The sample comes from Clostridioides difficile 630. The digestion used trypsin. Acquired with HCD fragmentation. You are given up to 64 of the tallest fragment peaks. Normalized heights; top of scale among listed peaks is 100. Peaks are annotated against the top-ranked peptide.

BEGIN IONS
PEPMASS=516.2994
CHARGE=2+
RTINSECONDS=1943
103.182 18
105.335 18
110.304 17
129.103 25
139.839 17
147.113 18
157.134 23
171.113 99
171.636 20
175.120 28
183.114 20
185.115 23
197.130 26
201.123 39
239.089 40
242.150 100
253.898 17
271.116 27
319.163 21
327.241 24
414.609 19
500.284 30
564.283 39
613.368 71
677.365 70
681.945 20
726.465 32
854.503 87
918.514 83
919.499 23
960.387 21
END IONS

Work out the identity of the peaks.
y1 (175.120), y4 (564.283), y5 (677.365), y8 (918.514), b2 (171.113), b3 (242.150), y4-CH4SO (500.284), y5-CH4SO (613.368)

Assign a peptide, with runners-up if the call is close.
IGALIIM(+15.99)ER (prob. 99%)

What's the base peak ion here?
The ion b3 gives the peak at m/z 242.150; it corresponds to the first 3 residues (IGA), charge 1+.